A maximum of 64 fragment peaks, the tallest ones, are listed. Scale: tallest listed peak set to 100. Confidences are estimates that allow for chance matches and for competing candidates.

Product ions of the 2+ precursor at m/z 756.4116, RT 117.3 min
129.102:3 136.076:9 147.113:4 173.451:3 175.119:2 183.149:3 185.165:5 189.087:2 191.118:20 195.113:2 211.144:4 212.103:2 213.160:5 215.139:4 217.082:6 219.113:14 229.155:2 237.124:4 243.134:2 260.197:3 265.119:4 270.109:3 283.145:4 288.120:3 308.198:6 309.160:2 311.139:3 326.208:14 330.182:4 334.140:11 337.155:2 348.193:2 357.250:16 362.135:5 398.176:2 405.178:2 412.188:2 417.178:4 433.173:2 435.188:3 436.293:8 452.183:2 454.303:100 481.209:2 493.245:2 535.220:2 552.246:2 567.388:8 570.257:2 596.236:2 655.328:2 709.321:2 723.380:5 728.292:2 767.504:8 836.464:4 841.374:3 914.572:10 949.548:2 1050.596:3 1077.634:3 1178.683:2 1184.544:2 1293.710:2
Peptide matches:
#1 FADTYFSILPPLK (prob. 0.99)
Chemical formula: C75H110N14O19 | Monoisotopic mass: 1510.8072 Da | Error: +1.0 ppm | Matched intensity: 75% | Bonds covered: 10 of 12 | From protein: Ribosome-binding factor A (rbfA, Q8RHJ7) | Residues: 47-59 | Precursor neutral mass: 1510.809 Da
Fragment ions: y(4) 454.303, a(2) 191.118, y(3) 357.250, b(2) 219.113, b(3) 334.140, y(8) 914.572, immonium Y 136.076, y(5) 567.388, y(7) 767.504, y(4)-H2O 436.293, internal DT 217.082, internal LPP 308.198, y(1) 147.113, b(4)-H2O 417.178, internal TY-CO 237.124, internal TY 265.119, internal FSI-H2O 330.182, internal YF-CO 283.145, internal LP 211.144, internal ADT 288.120, y(9) 1077.634, y(1)-H2O 129.102, internal ADT-H2O 270.109, internal LP-CO 183.149, b(4) 435.188, internal YF 311.139, y(2) 260.197, y(11) 1293.710, internal DT-CO 189.087, internal PP 195.113, internal FSI 348.193, internal TYF 412.188, y(10) 1178.683

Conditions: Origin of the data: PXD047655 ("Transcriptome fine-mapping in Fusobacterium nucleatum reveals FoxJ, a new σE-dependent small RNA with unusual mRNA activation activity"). Material from Fusobacterium nucleatum subsp. nucleatum ATCC 23726 was analysed. Gel band excision with in-gel trypsin digestion, or reduction/alkylation, acetone precipitation, Lys-C/trypsin digestion of total protein; nanoLC-MS/MS on Orbitrap Fusion ETD with EASY-nLC 1000; MaxQuant label-free quantification. Sample details: strain: ATCC 23726; material: cells; genome: NZ_CP028109.1. Digested with trypsin. Instrument: Orbitrap Fusion; fragmentation: HCD.